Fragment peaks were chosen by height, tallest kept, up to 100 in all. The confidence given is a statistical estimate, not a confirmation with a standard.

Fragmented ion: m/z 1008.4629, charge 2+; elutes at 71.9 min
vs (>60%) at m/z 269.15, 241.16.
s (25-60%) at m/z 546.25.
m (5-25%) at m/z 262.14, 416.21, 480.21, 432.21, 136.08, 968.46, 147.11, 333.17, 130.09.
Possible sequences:
1) [+26.0157]-LEYNYNSHNVYIM[+15.9949]ADK 40%
Neutral mass: 2014.911 Da
Matched peaks: y1-NH3 130.09 | immonium Y 136.08 | y1 147.11 | a2 241.16 | y2 262.14 | b2 269.15 | y3 333.17 | y4-CH4SO 416.21 | b3 432.21 | y4 480.21 | b4 546.25

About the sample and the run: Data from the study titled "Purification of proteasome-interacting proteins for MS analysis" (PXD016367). The sample derives from Homo sapiens. The study screens for proteins that interact with the proteasome in human HCT116 cells. Cells with an endogenous PSMD6-EGFP-3xFLAG knock-in and untagged wild-type cells were formaldehyde cross-linked, and proteasome complexes were affinity-purified with anti-FLAG beads for LC-MS/MS, with wild type as the background control. Recorded for this sample: strain: HCT116; material: cells; genotype: PSMD6-EGFP-3xFLAG knock-in (homozygous); treatment: formaldehyde cross-linking 0.2%; extract: anti-FLAG pull-down, FLAG peptide elution. Proteins were proteolysed with trypsin. Acquisition: HCD on Q Exactive.